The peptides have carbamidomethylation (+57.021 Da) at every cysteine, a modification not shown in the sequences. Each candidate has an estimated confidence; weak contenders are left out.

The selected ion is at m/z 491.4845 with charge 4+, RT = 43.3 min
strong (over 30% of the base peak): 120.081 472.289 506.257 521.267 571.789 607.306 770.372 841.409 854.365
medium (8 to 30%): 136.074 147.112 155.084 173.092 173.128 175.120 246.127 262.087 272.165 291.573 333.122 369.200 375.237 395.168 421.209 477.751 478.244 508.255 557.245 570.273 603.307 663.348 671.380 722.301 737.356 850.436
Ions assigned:
* 841.409 = y7
* 607.306 = y5
* 770.372 = y6
* 506.257 = y4
* 521.267 = y9++
* 571.789 = y10++
* 421.209 = y7++
* 369.200 = y3
* 333.122 = b3
* 477.751 = y8++
* 175.120 = y1
* 173.092 = b2
* 557.245 = b5-H2O
* 262.087 = int(TC)
* 136.074 = immonium Y
* 155.084 = b2-H2O
Putative peptide: ATCIEM(+15.99)VTSLAYTHHGR (0.99)
Modified residues: oxidation on M6
Calculated mass: 1961.9088 Da
Mass error: +0.1 ppm
Bond coverage: 11 of 16
Neutral mass: 1961.909 Da
Stretches of unproven order: A1-T2, I4-V7, H15-G16

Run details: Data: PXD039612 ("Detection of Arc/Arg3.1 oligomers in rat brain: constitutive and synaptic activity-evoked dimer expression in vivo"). The sample derives from Rattus norvegicus. Enzyme: trypsin. Instrument and fragmentation method: Orbitrap Exploris 480, HCD.